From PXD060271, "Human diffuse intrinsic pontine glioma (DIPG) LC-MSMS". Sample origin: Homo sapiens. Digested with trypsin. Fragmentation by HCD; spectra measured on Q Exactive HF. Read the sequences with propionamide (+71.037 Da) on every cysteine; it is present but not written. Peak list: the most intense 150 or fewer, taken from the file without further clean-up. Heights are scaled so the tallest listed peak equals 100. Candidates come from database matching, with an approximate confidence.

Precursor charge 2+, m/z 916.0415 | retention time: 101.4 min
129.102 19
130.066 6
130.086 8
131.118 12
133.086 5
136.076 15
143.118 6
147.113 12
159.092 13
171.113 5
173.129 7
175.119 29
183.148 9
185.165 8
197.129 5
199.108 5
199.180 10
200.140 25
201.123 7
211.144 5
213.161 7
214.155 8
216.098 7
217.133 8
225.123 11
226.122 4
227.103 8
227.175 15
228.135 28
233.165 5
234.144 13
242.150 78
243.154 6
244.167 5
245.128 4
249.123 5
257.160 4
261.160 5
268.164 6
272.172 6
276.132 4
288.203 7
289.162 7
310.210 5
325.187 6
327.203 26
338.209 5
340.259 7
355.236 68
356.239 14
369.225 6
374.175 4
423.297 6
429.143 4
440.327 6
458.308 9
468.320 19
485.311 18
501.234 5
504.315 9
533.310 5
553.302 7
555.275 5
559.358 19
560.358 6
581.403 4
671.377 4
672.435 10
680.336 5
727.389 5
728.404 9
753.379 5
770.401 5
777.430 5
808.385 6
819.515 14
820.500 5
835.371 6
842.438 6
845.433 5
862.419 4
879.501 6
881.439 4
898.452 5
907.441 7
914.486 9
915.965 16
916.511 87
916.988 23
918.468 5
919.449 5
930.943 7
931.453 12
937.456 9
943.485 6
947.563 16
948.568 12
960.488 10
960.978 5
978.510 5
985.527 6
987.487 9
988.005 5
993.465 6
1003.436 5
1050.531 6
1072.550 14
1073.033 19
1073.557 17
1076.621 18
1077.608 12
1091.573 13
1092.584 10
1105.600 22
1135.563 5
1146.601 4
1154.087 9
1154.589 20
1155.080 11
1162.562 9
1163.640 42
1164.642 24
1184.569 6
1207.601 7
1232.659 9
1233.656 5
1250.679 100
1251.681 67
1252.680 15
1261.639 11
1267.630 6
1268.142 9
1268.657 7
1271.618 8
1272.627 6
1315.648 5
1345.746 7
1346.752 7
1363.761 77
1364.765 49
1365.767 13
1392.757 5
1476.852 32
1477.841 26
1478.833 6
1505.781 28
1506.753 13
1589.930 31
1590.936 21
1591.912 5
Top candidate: LQLLLSSEQFITGLIR
How sure: 99%
Alternatives: none
Mods: none; Monoisotopic mass: 1830.0615 Da; Mass error: +3.8 ppm; Source protein: Sacsin (SACS, Q9NZJ4); Protein positions: 4002-4017; Taxon: Homo sapiens; Residues the ladder does not order: L1-Q2, G13-L14
Assignments: 1250.679 = y11 | 242.150 = b2 | 1363.761 = y12 | 355.236 = b3 | 1251.681 = y11 iso1 | 1364.765 = y12 iso1 | 1163.640 = y10 | 1476.852 = y13 | 1589.930 = y14 | 175.119 = y1 | 1164.642 = y10 iso1 | 1590.936 = y14 iso1 | 559.358 = y5 | 468.320 = b4 | 1076.621 = y9 | 947.563 = y8 | 1252.680 = y11 iso2 | 227.175 = internal-LL | 819.515 = y7 | 356.239 = b3 iso1 | 1365.767 = y12 iso2 | 948.568 = y8 iso1 | 225.123 = b2-NH3 | 199.180 = internal-LL-CO | 672.435 = y6 | 458.308 = y4 | 1232.659 = y11-H2O | 214.155 = a2 | 288.203 = y2 | 1345.746 = y12-H2O | 173.129 = internal-LS-CO | 1346.752 = y12-H2O iso1 | 340.259 = internal-LLL | 201.123 = internal-LS | 143.118 = internal-GL-CO | 243.154 = b2 iso1 | 440.327 = a4 | 560.358 = y5 iso1 | 171.113 = internal-GL | 233.165 = internal-FI-CO | 1233.656 = y11-H2O iso1 | 261.160 = internal-FI | 338.209 = b3-NH3 | 1146.601 = y10-NH3 | 581.403 = b5